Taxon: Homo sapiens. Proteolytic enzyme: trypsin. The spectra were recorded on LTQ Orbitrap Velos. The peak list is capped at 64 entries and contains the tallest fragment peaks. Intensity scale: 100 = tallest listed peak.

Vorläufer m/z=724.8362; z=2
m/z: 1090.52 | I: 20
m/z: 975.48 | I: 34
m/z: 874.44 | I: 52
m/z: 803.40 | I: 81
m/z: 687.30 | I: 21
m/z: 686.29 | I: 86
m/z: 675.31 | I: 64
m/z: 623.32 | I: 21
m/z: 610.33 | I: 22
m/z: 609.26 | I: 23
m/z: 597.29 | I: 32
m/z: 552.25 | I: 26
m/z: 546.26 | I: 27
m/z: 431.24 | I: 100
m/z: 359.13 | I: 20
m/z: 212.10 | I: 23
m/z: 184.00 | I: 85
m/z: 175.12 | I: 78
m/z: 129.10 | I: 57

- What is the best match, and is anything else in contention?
    AGTEDTAKEDAANR | 99%

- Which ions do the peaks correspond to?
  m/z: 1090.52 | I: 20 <y10>
m/z: 975.48 | I: 34 <y9>
m/z: 874.44 | I: 52 <y8>
m/z: 803.40 | I: 81 <y7>
m/z: 687.30 | I: 21 <unknown>
m/z: 686.29 | I: 86 <unknown>
m/z: 675.31 | I: 64 <y6>
m/z: 623.32 | I: 21 <unknown>
m/z: 610.33 | I: 22 <unknown>
m/z: 609.26 | I: 23 <unknown>
m/z: 597.29 | I: 32 <unknown>
m/z: 552.25 | I: 26 <unknown>
m/z: 546.26 | I: 27 <y5>
m/z: 431.24 | I: 100 <y4>
m/z: 359.13 | I: 20 <unknown>
m/z: 212.10 | I: 23 <b3-H2O>
m/z: 184.00 | I: 85 <unknown>
m/z: 175.12 | I: 78 <y1>
m/z: 129.10 | I: 57 <unknown>

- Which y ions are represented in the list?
  y1, y4, y5, y6, y7, y8, y9 and y10.

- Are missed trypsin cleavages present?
  1 altogether: after K8.